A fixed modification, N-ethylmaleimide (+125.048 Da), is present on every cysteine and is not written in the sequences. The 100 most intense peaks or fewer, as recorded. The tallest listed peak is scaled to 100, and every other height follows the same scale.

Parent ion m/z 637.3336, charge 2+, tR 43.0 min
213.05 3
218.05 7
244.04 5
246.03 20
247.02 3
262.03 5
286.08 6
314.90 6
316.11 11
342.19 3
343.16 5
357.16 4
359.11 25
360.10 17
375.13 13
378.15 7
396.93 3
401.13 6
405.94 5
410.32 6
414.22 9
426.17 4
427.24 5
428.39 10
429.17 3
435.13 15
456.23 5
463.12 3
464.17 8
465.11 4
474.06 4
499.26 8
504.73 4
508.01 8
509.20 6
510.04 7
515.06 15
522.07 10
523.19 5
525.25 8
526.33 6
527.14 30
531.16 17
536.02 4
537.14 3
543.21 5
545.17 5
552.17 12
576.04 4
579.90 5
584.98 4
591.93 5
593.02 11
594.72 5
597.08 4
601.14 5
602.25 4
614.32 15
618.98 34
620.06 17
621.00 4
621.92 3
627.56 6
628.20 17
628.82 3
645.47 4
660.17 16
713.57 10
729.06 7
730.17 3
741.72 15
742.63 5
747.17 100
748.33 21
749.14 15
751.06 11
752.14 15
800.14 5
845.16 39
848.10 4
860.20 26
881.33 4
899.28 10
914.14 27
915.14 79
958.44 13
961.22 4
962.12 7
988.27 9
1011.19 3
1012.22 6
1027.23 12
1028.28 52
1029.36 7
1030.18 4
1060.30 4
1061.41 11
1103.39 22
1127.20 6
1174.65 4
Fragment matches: y2 at 262.03, y3 at 375.13, y4 at 474.06, y5 at 545.17, y6 at 660.17, y7 at 747.17, y8 at 860.20, y9 at 988.27, y10 at 1103.39, y10^2 at 552.17, b3 at 286.08, b4 at 414.22, b5 at 527.14, b6 at 614.32, b8 at 800.14, b9 at 899.28, y2-H2O at 244.04, y3-H2O at 357.16, b4-NH3 at 396.93, b5-NH3 at 510.04, b6-NH3 at 597.08, b9-H2O at 881.33, a5 at 499.26, parent-H2O^2 at 628.20, y7 M+1 at 748.33
First choice: VADQISDAVLDK
Confidence: confident, 99%
Close rivals: none
Mods: none
Monoisotopic mass: 1272.6561 Da
Share of listed intensity explained: 33%
Observed mass: 1272.653 Da

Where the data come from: enzyme=trypsin. Fragmentation was carried out by CID, with Orbitrap Fusion Lumos as the instrument. Expect fragment mass errors of up to 0.5 m/z.